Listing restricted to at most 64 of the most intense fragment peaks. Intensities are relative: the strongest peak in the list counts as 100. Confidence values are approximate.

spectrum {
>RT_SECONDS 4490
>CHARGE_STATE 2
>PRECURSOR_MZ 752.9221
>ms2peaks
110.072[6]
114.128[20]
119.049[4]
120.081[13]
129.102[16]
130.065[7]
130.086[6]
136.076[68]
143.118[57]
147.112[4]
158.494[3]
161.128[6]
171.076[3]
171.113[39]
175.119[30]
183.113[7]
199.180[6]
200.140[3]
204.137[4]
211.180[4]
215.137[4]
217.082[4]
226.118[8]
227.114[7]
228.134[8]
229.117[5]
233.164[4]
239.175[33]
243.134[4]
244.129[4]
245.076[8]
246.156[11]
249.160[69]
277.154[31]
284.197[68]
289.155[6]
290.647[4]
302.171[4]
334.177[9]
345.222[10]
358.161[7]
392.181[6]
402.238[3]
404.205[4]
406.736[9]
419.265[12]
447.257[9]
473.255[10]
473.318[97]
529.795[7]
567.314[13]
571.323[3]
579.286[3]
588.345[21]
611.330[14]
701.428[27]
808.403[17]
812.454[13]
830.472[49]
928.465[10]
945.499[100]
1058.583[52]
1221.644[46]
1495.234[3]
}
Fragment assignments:
- imm(Y), 136.076
- a2, 143.118
- b2, 171.113
- y1, 175.119
- EI-CO internal, 215.137
- DE-CO internal, 217.082
- ID internal, 229.117
- EI internal, 243.134
- DK internal, 244.129
- DE internal, 245.076
- y2, 246.156
- IY-CO internal, 249.160
- IY internal, 277.154
- b3, 284.197
- y3, 345.222
- IDE internal, 358.161
- YID internal, 392.181
- y7-H2O++, 406.736
- a4, 419.265
- b4, 447.257
- y8++, 473.255
- y4, 473.318
- y9++, 529.795
- y5-NH3, 571.323
- y5, 588.345
- y10++, 611.330
- y6, 701.428
- y7-H2O, 812.454
- y7, 830.472
- y8-NH3, 928.465
- y8, 945.499
- y9, 1058.583
- y10, 1221.644
Interpretation: GIIYIDEIDKVAR
ID confidence: confident
Runners-up: nothing close
Modifications: none
Chemical formula: C68H113N17O21
Calculated mass: 1503.8297 Da
Intensity explained: 79%
Bond coverage: 11 of 12
Precursor neutral mass: 1503.830 Da
Residues the ladder does not order: G1-I2

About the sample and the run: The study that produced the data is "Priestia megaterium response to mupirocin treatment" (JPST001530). organism=Priestia megaterium NBRC 15308 = ATCC 14581. Proteins were proteolysed with trypsin. Acquired on Q Exactive.